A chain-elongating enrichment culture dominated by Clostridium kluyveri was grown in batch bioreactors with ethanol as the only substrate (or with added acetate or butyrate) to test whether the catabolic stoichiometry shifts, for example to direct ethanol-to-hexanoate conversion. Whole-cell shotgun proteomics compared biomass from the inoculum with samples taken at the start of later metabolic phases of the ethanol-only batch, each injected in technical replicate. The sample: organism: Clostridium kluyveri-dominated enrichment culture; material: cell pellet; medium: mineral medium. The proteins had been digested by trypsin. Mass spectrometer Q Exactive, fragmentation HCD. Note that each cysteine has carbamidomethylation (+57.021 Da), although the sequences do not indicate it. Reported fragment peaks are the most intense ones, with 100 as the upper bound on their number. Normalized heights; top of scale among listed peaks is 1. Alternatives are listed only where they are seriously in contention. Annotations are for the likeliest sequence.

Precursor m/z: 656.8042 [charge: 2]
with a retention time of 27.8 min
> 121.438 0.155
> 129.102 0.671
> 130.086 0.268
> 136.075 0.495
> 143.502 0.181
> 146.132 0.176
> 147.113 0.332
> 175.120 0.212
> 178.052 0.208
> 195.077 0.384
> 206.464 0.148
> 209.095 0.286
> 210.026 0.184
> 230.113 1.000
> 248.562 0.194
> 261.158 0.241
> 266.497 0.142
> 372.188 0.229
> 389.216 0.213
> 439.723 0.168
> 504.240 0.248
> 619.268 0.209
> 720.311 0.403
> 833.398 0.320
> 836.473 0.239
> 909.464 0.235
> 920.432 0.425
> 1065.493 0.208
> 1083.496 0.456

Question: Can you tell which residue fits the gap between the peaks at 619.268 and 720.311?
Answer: Peak-to-peak difference 101.043; matches threonine (T), residue mass 101.048.

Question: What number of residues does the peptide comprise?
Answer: Residue count: 11.

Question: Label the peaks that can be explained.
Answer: y1 at 147.113, y2 at 261.158, y3 at 389.216, y4 at 504.240, y5 at 619.268, y6 at 720.311, y7 at 833.398, y8 at 920.432, y9 at 1083.496, b2 at 230.113, y1-H2O at 129.102, y1-NH3 at 130.086, y3-NH3 at 372.188, y9-H2O at 1065.493, imm. Y at 136.075

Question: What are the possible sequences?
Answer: TQYSLTDDQNK (99%)

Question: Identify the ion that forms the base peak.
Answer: It is b2 at m/z 230.113: the first 2 residues (TQ), charge 1+.